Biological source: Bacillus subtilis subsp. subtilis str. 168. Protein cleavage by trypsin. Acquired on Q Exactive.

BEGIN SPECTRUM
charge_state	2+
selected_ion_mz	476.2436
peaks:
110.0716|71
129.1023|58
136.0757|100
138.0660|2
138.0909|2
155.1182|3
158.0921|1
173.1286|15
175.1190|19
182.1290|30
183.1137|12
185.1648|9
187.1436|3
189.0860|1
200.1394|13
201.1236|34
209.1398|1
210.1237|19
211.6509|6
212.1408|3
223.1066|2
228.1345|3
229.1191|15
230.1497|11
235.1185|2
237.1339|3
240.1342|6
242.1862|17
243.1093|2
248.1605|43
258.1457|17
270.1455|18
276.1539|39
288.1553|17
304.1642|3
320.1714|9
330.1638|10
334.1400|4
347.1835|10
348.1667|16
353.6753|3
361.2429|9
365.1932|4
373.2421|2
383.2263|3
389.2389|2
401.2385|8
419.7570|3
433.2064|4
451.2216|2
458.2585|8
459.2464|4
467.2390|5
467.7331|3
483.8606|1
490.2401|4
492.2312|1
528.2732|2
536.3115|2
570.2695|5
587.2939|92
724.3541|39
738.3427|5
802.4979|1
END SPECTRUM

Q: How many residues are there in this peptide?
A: Residues: 7.

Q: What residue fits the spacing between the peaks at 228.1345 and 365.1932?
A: Difference 137.0587, in line with histidine (H) (residue mass 137.0589).

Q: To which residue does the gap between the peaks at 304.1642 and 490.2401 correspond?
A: The match is tryptophan (W): gap 186.0759, residue mass 186.0793.

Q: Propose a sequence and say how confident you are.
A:
#1 QVHPWER (0.98)

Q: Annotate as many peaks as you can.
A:
587.2939	y4
110.0716	immonium H
724.3541	y5
175.1190	y1
210.1237	b2-18
348.1667	b3-17
200.1394	a2
347.1835	b3-18
467.2390	prec-18^2
570.2695	y4-17
490.2401	y3
365.1932	b3
304.1642	y2
467.7331	prec-17^2
353.6753	y5-18^2
228.1345	b2
158.0921	y1-17

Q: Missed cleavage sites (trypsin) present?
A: No missed sites.

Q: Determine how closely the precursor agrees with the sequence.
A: The m/z should be 476.2434 in theory, so the error is +0.4 ppm.

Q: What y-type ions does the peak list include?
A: y1, y2, y3, y4 and y5.

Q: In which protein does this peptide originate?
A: Glutamine synthetase (glnA, P12425), residues 431 to 437.